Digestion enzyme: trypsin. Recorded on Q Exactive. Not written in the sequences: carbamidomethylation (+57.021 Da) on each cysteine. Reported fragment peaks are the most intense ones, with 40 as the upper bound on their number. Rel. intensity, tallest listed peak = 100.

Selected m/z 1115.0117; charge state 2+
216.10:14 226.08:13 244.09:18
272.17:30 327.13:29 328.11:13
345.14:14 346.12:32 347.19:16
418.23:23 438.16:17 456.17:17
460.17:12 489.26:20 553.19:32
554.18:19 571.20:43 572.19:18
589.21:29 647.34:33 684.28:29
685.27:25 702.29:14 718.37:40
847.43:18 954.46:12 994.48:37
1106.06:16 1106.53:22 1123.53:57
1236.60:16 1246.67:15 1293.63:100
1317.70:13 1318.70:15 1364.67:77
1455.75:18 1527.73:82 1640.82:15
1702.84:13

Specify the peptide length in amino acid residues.
The peptide is 21 residues long.

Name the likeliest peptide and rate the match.
ENTEDIYAGIEFEAGTAAAEK (confidence 0.99)

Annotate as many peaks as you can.
a2 (216.10); b2-H2O (226.08); b2 (244.09); b3-H2O (327.13); b3-NH3 (328.11); b3 (345.14); internal TED (346.12); y3 (347.19); y4 (418.23); b4-H2O (456.17); internal NTED (460.17); y5 (489.26); b5-H2O (571.20); b5 (589.21); y7 (647.34); b6-H2O (684.28); b6-NH3 (685.27); b6 (702.29); y8 (718.37); y10 (994.48); y11 (1123.53); y12 (1236.60); y13 (1293.63); y14 (1364.67); y15 (1527.73); y16 (1640.82)